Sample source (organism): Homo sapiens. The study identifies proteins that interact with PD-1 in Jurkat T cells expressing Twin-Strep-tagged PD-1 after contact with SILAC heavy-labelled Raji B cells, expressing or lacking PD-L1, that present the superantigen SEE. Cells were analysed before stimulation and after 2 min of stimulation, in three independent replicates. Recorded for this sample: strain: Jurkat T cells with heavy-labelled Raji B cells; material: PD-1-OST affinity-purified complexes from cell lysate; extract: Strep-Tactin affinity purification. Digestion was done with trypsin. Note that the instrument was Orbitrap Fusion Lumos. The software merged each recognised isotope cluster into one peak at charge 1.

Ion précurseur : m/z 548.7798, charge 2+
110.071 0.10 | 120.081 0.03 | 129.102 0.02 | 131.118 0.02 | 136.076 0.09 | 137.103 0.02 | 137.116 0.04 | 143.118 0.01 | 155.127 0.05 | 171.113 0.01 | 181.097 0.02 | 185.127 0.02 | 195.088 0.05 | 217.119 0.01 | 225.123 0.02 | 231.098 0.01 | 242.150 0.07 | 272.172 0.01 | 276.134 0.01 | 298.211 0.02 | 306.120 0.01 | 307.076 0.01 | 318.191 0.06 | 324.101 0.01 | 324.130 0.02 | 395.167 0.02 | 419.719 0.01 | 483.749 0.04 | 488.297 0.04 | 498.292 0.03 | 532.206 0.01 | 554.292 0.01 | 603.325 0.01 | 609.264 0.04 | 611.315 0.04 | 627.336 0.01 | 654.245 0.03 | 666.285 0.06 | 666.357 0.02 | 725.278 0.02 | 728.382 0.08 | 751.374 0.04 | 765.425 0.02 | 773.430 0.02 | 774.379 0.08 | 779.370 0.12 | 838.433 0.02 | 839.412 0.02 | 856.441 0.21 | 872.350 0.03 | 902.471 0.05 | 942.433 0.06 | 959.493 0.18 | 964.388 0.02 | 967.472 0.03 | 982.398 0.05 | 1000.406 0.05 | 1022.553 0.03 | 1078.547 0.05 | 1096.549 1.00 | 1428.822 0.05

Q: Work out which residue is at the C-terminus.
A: Residue: lysine (K).

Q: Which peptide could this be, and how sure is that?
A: HGEAVDGLYK(+8.01) (confidence 99%)

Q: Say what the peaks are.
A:
H immonium: 110.071
Y immonium: 136.076
y1-H2O: 137.116
y1: 155.127
b2: 195.088
b3-H2O: 306.120
y2: 318.191
b3: 324.130
b4: 395.167
y4: 488.297
y5: 603.325
b6: 609.264
b7: 666.285
a8: 751.374
y7: 773.430
b8: 779.370
y8: 902.471
b9: 942.433
y9: 959.493
precursor: 1096.549

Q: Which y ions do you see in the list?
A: y1, y2, y4, y5, y7, y8 and y9.

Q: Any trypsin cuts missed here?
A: None present.

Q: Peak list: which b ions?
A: b2, b3, b4, b6, b7, b8 and b9.